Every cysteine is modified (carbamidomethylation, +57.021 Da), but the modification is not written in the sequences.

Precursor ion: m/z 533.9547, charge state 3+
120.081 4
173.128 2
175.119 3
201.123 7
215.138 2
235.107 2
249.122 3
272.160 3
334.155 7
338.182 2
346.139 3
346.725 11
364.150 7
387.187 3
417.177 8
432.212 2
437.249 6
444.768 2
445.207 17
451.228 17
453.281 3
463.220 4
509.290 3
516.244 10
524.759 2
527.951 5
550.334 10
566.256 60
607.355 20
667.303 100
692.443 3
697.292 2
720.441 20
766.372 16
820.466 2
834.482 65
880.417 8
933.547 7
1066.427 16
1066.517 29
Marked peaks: 175.119 = y(1) | 451.228 = y(3) | 566.256 = y(4) | 667.303 = y(5) | 334.155 = y(5)^2 | 766.372 = y(6) | 880.417 = y(7) | 437.249 = b(4) | 550.334 = b(5) | 607.355 = b(6) | 720.441 = b(7) | 834.482 = b(8) | 933.547 = b(9) | 509.290 = b(10)-NH3^2 | 692.443 = a(7) | 527.951 = parent-H2O^3 | 173.128 = internal VT-CO | 201.123 = internal VT | 338.182 = internal SHL | 346.139 = internal TDF-H2O | 364.150 = internal TDF | 463.220 = internal VTDF | 120.081 = Imm-F
Matches:
1. VSHLLGINVTDFT[Formyl]R - 0.85
Formula: C71H114N20O22 | Theoretical neutral mass: 1598.8417 Da | Error: +0.4 ppm | Bond coverage: 9 of 13 | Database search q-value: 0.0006 | Protein match: Myosin-9 (Myh9, Q8VDD5) | Protein's organism: Mus musculus | Precursor neutral mass: 1598.842 Da | Order taken from the database: V1-L4, F12-T13

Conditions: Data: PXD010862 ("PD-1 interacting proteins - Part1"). The sample is from Mus musculus. Conditions of this sample: material: CD4+ effector T cells; extract: Strep-Tactin affinity purification of PD-1 complexes. The digesting enzyme was trypsin. Instrument = Orbitrap Fusion Lumos. Fragments with a clear isotope pattern were recalculated as singly charged ions.